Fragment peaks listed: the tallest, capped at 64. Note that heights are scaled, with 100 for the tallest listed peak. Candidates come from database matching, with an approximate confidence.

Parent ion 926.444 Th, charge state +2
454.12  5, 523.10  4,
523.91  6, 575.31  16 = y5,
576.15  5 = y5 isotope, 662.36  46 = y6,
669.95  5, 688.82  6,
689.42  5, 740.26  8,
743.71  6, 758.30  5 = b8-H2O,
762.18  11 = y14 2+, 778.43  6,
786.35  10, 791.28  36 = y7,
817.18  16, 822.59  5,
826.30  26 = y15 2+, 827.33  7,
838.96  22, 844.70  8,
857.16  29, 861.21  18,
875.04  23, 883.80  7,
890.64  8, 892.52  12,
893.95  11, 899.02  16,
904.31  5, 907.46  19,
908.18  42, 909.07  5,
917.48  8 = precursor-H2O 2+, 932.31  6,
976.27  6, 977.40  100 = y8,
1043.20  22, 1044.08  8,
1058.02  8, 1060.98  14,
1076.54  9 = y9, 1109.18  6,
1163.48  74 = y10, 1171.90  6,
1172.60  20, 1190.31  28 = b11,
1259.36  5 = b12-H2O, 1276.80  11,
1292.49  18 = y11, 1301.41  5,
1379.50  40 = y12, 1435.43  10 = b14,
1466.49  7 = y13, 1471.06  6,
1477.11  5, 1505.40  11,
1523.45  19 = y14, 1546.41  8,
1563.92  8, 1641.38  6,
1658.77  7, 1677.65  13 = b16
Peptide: ISQGSSESVWESSAELR
Estimated probability: 99%
Modifications: none | Molecular formula: C77H122N22O31 | Theoretical neutral mass: 1850.8646 Da | Matched intensity: 50% | Bonds covered: 13 of 16 | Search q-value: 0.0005 | From protein: DNA helicase-2/ATP-dependent DNA helicase PcrA (C8U37_11446, A0A2T5IHK1)

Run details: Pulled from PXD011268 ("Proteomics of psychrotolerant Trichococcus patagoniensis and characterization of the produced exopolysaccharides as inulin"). Organism(s): Trichococcus patagoniensis. Experimental condition: strain: DSM 18806T; material: cells; treatment: growth at 30 °C; extract: French press lysate, in-gel tryptic digest; fraction: gel slice a. Digestion protease: trypsin. Measured on LTQ Orbitrap (CID). The fragment scans are low resolution (about ±0.5 m/z).